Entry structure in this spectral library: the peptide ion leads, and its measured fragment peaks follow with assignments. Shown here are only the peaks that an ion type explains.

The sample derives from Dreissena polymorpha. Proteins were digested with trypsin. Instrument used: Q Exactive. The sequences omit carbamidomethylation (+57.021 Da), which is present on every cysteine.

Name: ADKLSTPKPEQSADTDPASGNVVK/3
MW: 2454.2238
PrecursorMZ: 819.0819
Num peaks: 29
199.108 6 int. TP
226.154 43 int. PK
227.102 14 int. PE
246.182 6 y2
297.156 7 b3-H2O
315.165 7 b3
355.161 19 int. PEQ
386.221 9 y8++
410.238 20 b4-H2O
427.193 6 int. PASGN
428.249 43 b4
515.281 6 b5
578.780 19 y12-NH3++
603.345 8 y6
616.335 5 b6
674.384 15 y7
771.436 100 y8
886.459 9 y9
920.456 7 y18++
969.503 8 y10-H2O
970.496 15 y10-NH3
987.503 19 y10
1102.529 15 y11
1156.544 36 y12-NH3
1173.580 7 y12
1260.612 9 y13
1370.646 6 y14-H2O
1371.643 6 y14-NH3
1614.735 17 y16
Confidence in the match: near certain

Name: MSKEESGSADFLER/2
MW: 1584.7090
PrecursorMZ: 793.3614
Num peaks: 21
120.081 9 immonium F
175.118 51 y1
191.084 12 a2
198.124 9 int. SK-H2O
216.134 50 int. SK
287.137 7 y2-NH3
304.160 8 y2
347.173 8 b3
458.206 22 b4-H2O
476.215 42 b4
564.311 48 y4
605.254 8 b5
684.324 29 y12++
750.373 8 y6
837.417 10 y7
894.432 59 y8
981.461 92 y9
1092.505 26 y10-H2O
1110.505 85 y10
1221.537 11 y11-H2O
1239.544 100 y11
Confidence in the match: near certain

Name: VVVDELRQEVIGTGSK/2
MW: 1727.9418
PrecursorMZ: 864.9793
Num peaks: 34
129.102 52 y1-H2O
130.086 18 y1-NH3
147.113 30 y1
159.076 9 int. GT
171.149 61 a2
199.144 58 b2
216.134 11 y2-H2O
234.144 33 y2
291.166 54 y3
344.147 6 int. VDE
392.213 30 y4
431.224 16 y5-H2O
449.235 100 y5
534.787 13 b9++
562.320 48 y6
658.862 27 y12++
661.386 15 y7
765.911 21 y14++
811.461 12 b7
855.974 47 precursor-H2O++
1068.566 62 b9
1074.588 12 y10
1167.636 68 b10
1252.727 37 a11
1280.723 74 b11
1316.709 9 y12
1337.748 27 b12
1410.801 14 a13
1414.720 12 y13-NH3
1431.742 24 y13
1438.785 16 b13
1495.798 15 b14
1530.809 24 y14
1582.836 15 b15
Confidence in the match: near certain

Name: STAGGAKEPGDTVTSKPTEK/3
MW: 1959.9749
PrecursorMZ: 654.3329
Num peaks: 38
147.113 15 y1
161.092 35 a2
171.076 57 b2-H2O
173.128 15 int. TV-CO
186.086 6 int. AGG
189.087 36 b2
201.124 5 int. TV
216.133 15 int. SK
242.113 32 b3-H2O
257.125 11 int. AGGA
258.145 6 y2-H2O
270.108 6 int. PGD
276.156 5 y2
310.140 5 int. PTE-H2O
328.149 13 int. PTE
395.719 16 y7++
456.245 22 y4-H2O
470.226 4 int. PGDTV
474.257 85 y4
602.350 16 y5
628.292 5 b14-NH3++
630.330 5 y12++
684.328 6 b8-H2O
689.381 25 y6
702.341 23 b8
772.414 10 y7-H2O
790.430 100 y7
851.429 13 y17++
886.954 13 y18++
887.459 19 y18++ M+1
889.492 5 y8
971.443 13 b11
990.545 12 y9
1054.486 14 b12-H2O
1072.488 14 b12
1171.558 6 b13
1259.649 47 y12
1388.684 12 y13
Confidence in the match: near certain

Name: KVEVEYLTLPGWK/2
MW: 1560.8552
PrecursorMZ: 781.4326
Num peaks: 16
129.102 100 y1-H2O
130.086 11 y1-NH3
136.076 22 immonium Y
147.112 19 y1
159.091 14 immonium W
211.143 6 b2-NH3
228.170 7 b2
333.189 5 y2
339.203 8 b3-H2O
341.159 3 int. PGW
357.212 4 b3
487.266 57 y4
701.398 7 y6
1106.582 8 y9
1205.637 7 y10
1334.694 7 y11
Confidence in the match: near certain

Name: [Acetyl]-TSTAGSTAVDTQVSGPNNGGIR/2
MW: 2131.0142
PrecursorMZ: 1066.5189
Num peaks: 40
173.092 2 int. TA
175.119 14 y1
213.088 3 b2-H2O
314.134 37 b3-H2O
317.145 8 int. STAG
332.145 9 b3
345.223 4 y3
385.171 50 b4-H2O
402.246 12 y4
403.182 33 b4
442.194 4 b5-H2O
460.203 45 b5
516.293 3 y5
519.243 3 a6
529.226 9 b6-H2O
547.236 11 b6
630.271 24 b7-H2O
701.310 48 b8-H2O
727.387 30 y7
767.381 4 y8-NH3
784.406 59 y8
818.398 4 b9
854.425 7 y9-NH3
871.438 100 y9
970.503 37 y10
1081.543 4 y11-NH3
1098.571 18 y11
1199.614 35 y12
1261.610 4 b13
1296.618 4 y13-H2O
1297.620 11 y13-NH3
1314.641 76 y13
1395.688 3 y14-H2O
1396.682 4 y14-NH3
1413.706 47 y14
1467.705 4 y15-NH3
1484.752 33 y15
1585.806 17 y16
1672.830 5 y17
1729.844 15 y18
Confidence in the match: near certain